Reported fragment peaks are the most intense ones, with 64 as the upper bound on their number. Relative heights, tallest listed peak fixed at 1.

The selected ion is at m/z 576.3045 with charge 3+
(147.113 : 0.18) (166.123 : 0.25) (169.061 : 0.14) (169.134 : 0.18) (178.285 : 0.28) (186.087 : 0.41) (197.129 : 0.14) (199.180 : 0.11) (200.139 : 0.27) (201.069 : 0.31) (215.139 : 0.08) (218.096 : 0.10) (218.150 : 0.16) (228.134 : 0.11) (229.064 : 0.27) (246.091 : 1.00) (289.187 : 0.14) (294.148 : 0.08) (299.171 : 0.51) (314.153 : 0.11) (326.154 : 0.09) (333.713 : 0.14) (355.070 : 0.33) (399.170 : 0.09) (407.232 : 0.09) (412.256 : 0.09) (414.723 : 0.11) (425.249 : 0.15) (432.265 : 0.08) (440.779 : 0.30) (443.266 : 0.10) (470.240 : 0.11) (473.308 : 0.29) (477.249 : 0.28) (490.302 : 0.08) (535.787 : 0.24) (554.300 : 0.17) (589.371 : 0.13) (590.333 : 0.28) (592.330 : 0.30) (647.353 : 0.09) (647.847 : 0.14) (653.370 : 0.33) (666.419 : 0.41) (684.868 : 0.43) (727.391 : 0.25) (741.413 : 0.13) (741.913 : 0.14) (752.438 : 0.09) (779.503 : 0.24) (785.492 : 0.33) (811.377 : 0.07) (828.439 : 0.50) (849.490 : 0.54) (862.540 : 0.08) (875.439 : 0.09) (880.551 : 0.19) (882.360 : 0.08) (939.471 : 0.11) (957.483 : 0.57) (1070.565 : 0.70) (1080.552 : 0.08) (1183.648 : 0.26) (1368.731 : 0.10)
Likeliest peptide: MNIGQILETHLGMAAK
ID confidence: 99%
Monoisotopic mass: 1725.8906 Da
Bond coverage: 12 of 15
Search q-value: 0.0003
Species: Escherichia coli
Neutral mass: 1725.892 Da
Stretches of unproven order: M1-N2, G4-Q5, G12-M13
Fragment assignments: {"246.09": "b2", "1070.57": "y10", "957.48": "y9", "299.17": "internal IGQ", "828.44": "y8", "684.87": "y13(2+)", "186.09": "internal GQ", "592.33": "y11(2+)", "590.33": "y6", "477.25": "y5", "200.14": "y2-H2O", "229.06": "b2-NH3", "1183.65": "y11", "727.39": "y7", "535.79": "y10(2+)", "147.11": "y1", "218.15": "y2", "741.91": "y14(2+) iso1", "647.85": "y12-NH3(2+)", "289.19": "y3", "741.41": "y14(2+)", "228.13": "internal NI", "414.72": "y8(2+)", "470.24": "y9-H2O(2+)", "939.47": "y9-H2O", "218.10": "a2", "1368.73": "y13", "647.35": "y12-H2O(2+)", "399.17": "b4-NH3", "412.26": "internal IGQI"}

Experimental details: Taxon: Escherichia coli. The study develops and validates false-discovery-rate estimation for protein-protein interactions identified by crosslinking mass spectrometry in E. coli. In this dataset, complexes affinity-purified from E. coli K12 strains with endogenously SPA-tagged RpoB, NusG or YacL were crosslinked with the photoactivatable crosslinker sulfo-SDA. Crosslinked peptides were separated by size exclusion and acquired per fraction in duplicate injections to map the binding site of YacL on RNA polymerase. Anti-FLAG pulldown with TEV elution; sulfo-SDA crosslinking (50-1000 µM) with UV stimulation at 365 nm; LysC/trypsin digestion; Superdex peptide SEC fractionation; nanoLC on 50 cm EASY-Spray C18; Orbitrap Fusion Lumos DDA with HCD; xiSEARCH. Digestion: trypsin. Instrument | Orbitrap Fusion Lumos.